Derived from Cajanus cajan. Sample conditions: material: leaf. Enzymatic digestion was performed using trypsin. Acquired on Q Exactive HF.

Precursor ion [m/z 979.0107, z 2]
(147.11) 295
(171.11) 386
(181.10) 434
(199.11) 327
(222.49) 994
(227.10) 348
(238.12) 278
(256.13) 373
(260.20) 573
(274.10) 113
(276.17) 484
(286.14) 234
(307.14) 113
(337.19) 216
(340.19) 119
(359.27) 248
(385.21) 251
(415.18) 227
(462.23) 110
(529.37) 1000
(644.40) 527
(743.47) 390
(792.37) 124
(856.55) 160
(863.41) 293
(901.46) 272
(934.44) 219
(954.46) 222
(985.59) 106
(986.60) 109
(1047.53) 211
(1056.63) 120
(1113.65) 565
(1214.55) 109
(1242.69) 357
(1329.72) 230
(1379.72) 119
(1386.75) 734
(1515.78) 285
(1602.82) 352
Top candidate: VGPTSEGSEGAELVDGLVIK [secure]
Mods: none
Formula: C84H141N21O32
Monoisotopic mass: 1956.0052 Da
Mass error: +0.9 ppm
Matched intensity: 71%
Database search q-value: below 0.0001
Source protein: Isochorismatase family protein rutB (KK1_000352, A0A151SHD6)
Residues: 141-160
Taxon: Cajanus cajan
Precursor neutral mass: 1956.007 Da
Peaks accounted for: y1 147.11, internal GL 171.11, internal PT-H2O 181.10, internal PT 199.11, internal GPT-H2O 238.12, internal GPT 256.13, y2 260.20, internal SEG 274.10, internal PTS 286.14, b4-H2O 337.19, y3 359.27, internal LVDG 385.21, internal PTSE 415.18, y5 529.37, y6 644.40, y7 743.47, y8 856.55, y9 985.59, y9 isotope 986.60, y10 1056.63, y11 1113.65, b13 1214.55, y12 1242.69, y13 1329.72, y14 1386.75, y15 1515.78, y16 1602.82